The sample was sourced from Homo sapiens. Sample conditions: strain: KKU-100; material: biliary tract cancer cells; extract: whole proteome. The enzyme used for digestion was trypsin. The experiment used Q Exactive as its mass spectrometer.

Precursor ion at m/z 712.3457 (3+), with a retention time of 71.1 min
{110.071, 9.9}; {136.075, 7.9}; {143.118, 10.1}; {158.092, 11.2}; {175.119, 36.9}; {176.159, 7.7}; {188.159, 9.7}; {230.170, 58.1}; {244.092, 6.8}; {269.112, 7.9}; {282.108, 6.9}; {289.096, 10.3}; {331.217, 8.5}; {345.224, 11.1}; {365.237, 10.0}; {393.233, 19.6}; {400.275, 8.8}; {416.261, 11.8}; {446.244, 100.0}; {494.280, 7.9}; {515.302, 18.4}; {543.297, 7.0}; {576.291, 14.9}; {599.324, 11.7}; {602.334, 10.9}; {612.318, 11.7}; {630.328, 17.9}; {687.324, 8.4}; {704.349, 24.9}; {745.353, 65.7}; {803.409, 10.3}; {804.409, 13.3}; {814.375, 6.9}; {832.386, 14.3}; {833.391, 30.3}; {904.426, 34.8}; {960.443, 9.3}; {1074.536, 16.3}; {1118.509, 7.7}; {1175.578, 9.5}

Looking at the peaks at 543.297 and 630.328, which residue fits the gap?
The spacing comes out at 87.031. That corresponds to serine (S), residue mass 87.032.

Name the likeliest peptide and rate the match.
[+229.1629]-TDPSDSQTGLAEQC[+57.0215]AGIR (confidence 99%)

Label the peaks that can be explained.
ion	m/z
y1	175.119
y3	345.224
y4	416.261
y5	576.291
y6	704.349
y7	833.391
y8	904.426
y10	1074.536
y11	1175.578
b1	331.217
b2	446.244
b3	543.297
b4	630.328
b5	745.353
b6	832.386
b7	960.443
b9	1118.509
y1-17	158.092
y6-17	687.324
b4-18	612.318
b6-18	814.375
a3	515.302
a4	602.334
internal QC[+57.0215]	289.096
tag ion	230.170

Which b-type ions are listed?
b1, b2, b3, b4, b5, b6, b7 and b9.